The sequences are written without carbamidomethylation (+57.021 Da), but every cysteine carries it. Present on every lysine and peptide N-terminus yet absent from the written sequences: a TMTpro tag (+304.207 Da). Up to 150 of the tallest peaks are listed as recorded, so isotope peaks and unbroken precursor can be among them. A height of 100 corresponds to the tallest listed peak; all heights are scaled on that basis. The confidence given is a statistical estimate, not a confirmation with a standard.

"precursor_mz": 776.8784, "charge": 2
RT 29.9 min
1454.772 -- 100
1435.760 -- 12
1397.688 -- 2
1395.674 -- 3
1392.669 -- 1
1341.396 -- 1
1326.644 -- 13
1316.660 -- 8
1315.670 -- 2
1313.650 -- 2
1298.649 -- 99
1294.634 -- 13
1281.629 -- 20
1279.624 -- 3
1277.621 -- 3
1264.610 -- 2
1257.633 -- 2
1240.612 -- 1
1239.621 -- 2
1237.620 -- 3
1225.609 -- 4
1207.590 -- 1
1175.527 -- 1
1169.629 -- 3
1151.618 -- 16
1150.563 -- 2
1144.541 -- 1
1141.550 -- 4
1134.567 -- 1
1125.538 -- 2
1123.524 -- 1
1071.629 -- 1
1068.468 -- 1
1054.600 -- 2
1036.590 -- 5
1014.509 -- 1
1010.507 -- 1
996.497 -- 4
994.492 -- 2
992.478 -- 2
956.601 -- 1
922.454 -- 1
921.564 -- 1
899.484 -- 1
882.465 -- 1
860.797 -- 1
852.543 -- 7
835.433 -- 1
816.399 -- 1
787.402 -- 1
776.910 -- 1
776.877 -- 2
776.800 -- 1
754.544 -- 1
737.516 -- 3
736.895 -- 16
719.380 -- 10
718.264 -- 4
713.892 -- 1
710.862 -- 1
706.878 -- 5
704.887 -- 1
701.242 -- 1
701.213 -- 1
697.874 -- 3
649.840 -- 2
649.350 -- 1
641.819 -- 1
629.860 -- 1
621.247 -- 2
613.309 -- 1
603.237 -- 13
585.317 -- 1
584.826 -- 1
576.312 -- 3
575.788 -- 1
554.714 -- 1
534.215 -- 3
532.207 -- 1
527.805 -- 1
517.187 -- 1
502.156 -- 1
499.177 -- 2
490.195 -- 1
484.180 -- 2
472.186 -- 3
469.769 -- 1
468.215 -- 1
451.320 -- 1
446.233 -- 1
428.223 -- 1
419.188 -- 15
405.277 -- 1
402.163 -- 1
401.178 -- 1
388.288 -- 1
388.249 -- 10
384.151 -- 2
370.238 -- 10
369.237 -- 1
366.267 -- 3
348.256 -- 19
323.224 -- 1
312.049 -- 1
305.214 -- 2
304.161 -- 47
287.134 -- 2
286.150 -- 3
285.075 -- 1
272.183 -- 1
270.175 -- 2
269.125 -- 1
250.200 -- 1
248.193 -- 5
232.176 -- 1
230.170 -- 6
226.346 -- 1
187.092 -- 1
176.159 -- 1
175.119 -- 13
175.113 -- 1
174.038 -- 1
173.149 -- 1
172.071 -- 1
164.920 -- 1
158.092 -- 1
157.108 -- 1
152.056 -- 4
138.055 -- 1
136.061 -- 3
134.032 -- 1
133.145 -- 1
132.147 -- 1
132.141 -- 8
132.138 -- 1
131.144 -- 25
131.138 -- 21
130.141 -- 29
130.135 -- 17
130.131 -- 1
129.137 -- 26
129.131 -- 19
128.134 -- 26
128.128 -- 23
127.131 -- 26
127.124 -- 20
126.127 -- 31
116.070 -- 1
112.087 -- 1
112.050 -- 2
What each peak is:
* 304.161 = y2
* 126.127 = reporter ion
* 130.141 = reporter ion
* 129.137 = reporter ion
* 127.131 = reporter ion
* 128.134 = reporter ion
* 131.144 = reporter ion
* 128.128 = reporter ion
* 131.138 = reporter ion
* 127.124 = reporter ion
* 129.131 = reporter ion
* 130.135 = reporter ion
* 1151.618 = b5-H3PO4
* 419.188 = y3
* 603.237 = y5-H3PO4
* 175.119 = y1
* 132.141 = reporter ion
* 852.543 = b2
* 1036.590 = b4-H3PO4
* 718.264 = y6-H3PO4
* 737.516 = b1
* 534.215 = y4
* 576.312 = b5-H3PO4²⁺
* 286.150 = y2-H2O
* 776.877 = prec²⁺
* 305.214 = cleaved tag
* 287.134 = y2-NH3
* 921.564 = b3-H3PO4
* 112.087 = imm(R-NH3)
* 701.213 = y5
* 158.092 = y1-NH3
* 401.178 = y3-H2O
* 402.163 = y3-NH3
* 130.131 = reporter ion
* 157.108 = y1-H2O
* 1134.567 = b4
* 132.138 = reporter ion
* 517.187 = y4-NH3
* 133.145 = reporter ion
* 132.147 = reporter ion
Putative peptide: KDS[Phospho]DDER, 99%
Chemical formula: C48[13C]14H104N13[15N]4O26P | Monoisotopic mass: 1551.7427 Da | Mass error: -0.3 ppm | Intensity explained: 47% | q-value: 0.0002 | Source protein: GTPase-activating protein and VPS9 domain-containing protein 1 (Gapvd1, Q6PAR5) | Taxon: Mus musculus | Measured neutral mass: 1551.742 Da | Order taken from the database: none

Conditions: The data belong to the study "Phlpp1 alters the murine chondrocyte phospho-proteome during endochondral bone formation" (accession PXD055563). This sample is of Mus musculus origin. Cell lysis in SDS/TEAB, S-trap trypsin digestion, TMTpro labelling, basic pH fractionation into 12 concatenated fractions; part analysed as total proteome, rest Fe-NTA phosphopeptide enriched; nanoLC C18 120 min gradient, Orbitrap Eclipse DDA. Recorded for this sample: material: chondrocytes; extract: phosphopeptide enriched (Fe-NTA); fraction: 03. Digestion: trypsin.